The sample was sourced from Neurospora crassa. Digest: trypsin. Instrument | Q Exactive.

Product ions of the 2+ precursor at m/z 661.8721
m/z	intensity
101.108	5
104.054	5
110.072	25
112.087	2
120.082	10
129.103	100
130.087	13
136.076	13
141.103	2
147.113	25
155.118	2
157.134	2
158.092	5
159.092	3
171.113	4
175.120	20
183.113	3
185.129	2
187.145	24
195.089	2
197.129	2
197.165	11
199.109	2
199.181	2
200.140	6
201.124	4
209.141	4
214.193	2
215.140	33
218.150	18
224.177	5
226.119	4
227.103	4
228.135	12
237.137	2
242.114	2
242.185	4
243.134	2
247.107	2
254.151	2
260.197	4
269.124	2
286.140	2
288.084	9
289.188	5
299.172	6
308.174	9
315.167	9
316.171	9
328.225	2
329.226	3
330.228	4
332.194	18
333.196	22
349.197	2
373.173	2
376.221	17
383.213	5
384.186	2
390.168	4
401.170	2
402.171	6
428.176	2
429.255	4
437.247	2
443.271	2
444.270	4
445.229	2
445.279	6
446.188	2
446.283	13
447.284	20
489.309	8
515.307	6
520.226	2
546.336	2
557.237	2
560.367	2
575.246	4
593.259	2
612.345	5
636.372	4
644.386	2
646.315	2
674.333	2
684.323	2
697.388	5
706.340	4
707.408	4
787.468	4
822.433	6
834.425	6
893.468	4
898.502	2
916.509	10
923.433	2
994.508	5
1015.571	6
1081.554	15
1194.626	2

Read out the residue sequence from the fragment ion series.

The precursor m/z of 661.8721 at charge 2+ translates to a neutral mass of 1321.730 Da.

y ladder from the C-terminus, baseline water + proton = 19.018:
y1 147.113: +128.095 = K
y2 218.150: +71.037 = A
y3 289.188: +71.038 = A
y4 376.221: +87.033 = S
y5 489.309: +113.088 = L/I
y6 636.372: +147.063 = F
y7 707.408: +71.036 = A
y8 822.433: +115.025 = D
y9 893.468: +71.035 = A
y10 994.508: +101.040 = T
y11 1081.554: +87.046 = S
y12 1194.626: +113.072 = L/I
Last y ion to MH+: 128.11 = K

b ions read from the N-terminal end; the starting point is a proton (1.007):
b2 242.185: +241.178 = a gap consistent with K + L/I
b ion 834.425: +592.240 = a gap, not read here

The matched peptide reads KISTADAFISAAK and has a calculated mass of 1321.724 Da. Note that the steps do not separate L from I.

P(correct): 0.99
Assignments: {"147.113": "y1", "218.150": "y2", "289.188": "y3", "376.221": "y4", "489.309": "y5", "636.372": "y6", "707.408": "y7", "822.433": "y8", "893.468": "y9", "994.508": "y10", "1081.554": "y11", "1194.626": "y12", "242.185": "b2", "834.425": "b8", "129.103": "y1-H2O", "130.087": "y1-NH3", "200.140": "y2-H2O", "201.124": "y2-NH3", "224.177": "b2-H2O", "101.108": "a1", "214.193": "a2", "332.194": "internal-AFI", "120.082": "F immonium"}